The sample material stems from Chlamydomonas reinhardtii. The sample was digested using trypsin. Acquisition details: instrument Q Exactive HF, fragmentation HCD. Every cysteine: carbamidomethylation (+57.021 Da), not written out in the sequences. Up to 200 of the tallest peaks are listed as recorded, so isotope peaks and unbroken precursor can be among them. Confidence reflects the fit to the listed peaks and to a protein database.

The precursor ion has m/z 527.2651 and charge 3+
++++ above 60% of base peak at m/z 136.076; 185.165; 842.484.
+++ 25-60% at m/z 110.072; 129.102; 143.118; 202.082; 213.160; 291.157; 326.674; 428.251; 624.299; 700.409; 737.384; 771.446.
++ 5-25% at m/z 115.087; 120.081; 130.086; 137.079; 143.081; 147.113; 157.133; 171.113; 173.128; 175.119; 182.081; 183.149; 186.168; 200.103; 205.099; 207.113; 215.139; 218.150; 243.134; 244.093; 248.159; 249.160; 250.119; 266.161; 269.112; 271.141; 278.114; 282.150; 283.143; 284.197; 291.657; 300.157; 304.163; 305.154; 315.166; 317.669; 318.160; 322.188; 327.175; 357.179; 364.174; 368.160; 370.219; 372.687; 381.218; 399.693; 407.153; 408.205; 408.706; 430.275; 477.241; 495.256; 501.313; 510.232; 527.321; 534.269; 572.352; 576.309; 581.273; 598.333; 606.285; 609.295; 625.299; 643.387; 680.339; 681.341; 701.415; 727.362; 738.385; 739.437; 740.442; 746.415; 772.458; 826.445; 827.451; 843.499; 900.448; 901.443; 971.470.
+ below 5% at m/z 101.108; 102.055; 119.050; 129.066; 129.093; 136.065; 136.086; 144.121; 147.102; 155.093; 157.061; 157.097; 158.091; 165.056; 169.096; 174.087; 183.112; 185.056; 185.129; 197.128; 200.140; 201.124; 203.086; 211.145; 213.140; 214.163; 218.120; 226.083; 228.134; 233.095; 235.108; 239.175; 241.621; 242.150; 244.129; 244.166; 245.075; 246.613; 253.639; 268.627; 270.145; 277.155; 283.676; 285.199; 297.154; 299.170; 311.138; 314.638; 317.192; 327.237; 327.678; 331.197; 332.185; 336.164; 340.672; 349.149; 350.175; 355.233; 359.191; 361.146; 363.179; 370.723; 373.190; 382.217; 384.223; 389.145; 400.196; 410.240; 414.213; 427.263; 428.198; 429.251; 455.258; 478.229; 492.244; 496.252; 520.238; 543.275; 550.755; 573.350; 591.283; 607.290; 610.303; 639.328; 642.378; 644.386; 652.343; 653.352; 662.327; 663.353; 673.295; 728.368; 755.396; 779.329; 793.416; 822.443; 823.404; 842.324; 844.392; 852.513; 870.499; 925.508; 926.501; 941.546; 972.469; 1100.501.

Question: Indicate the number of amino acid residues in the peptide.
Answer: The peptide has 13 residues.

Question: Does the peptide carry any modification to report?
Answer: No reportable modification.

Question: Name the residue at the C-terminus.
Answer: Lysine (K)

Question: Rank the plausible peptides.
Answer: HKDEVAYLENYAK, probability 99%

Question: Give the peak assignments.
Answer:
  147.113 y1
  218.150 y2
  381.218 y3
  495.256 y4
  624.299 y5
  737.384 y6
  900.448 y7
  266.161 b2
  510.232 b4
  609.295 b5
  305.154 b5++
  680.339 b6
  340.672 b6++
  129.102 y1-H2O
  130.086 y1-NH3
  200.140 y2-H2O
  201.124 y2-NH3
  478.229 y4-NH3
  606.285 y5-H2O
  477.241 y8-H2O++
  363.179 b3-H2O
  246.613 b4-H2O++
  591.283 b5-H2O
  662.327 b6-H2O
  652.343 a6
  300.157 internal-EVA
  349.149 internal-NYA
  357.179 internal-LEN
  520.238 internal-YLEN
  101.108 K immonium
  102.055 E immonium
  110.072 H immonium
  136.076 Y immonium
  137.079 Y immonium isotope
  382.217 y3 isotope
  607.290 y5-H2O isotope
  610.303 b5 isotope
  625.299 y5 isotope
  681.341 b6 isotope
  738.385 y6 isotope
Apparently also in the isolation window: LVAAGAAALAAR (2+), giving y1 175.119, b2 213.160, b3 284.197, y3 317.192, b4 355.233, y4 430.275, y5 501.313, y6 572.352, y7 643.387, y8 700.409, y9 771.446, y10 842.484